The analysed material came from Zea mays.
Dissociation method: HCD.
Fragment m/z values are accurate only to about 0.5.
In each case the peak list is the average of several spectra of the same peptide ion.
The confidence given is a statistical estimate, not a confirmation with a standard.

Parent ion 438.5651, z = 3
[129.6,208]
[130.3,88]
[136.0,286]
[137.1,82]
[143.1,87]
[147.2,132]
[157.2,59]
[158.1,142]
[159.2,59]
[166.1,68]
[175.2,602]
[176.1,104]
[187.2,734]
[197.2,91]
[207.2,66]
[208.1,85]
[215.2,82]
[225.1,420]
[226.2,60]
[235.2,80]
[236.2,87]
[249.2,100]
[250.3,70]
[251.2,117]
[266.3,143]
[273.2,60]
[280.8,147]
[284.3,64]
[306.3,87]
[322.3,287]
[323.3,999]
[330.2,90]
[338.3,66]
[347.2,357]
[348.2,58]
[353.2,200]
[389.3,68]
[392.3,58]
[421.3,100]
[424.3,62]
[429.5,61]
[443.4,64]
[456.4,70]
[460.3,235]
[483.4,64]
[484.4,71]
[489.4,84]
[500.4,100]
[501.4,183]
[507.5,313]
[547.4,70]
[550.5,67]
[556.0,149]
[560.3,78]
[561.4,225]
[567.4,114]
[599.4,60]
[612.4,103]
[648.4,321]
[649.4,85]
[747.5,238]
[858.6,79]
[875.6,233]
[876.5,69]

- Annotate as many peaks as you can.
  y1 at 175.2, y3 at 347.2, y4 at 460.3, y5 at 561.4, y6 at 648.4, y7 at 747.5, y8 at 875.6, y10++ at 550.5, b2 at 215.2, b5 at 567.4, b9++ at 484.4, y1-H2O at 157.2, y1-NH3 at 158.1, y2-NH3 at 273.2, y3-NH3 at 330.2, y4-NH3 at 443.4, b2-H2O at 197.2, b4-H2O at 421.3, a2 at 187.2, y6 iso1 at 649.4, y8 iso1 at 876.5

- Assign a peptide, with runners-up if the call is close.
  TLSHQVSTLGDR
Confidence in the match: secure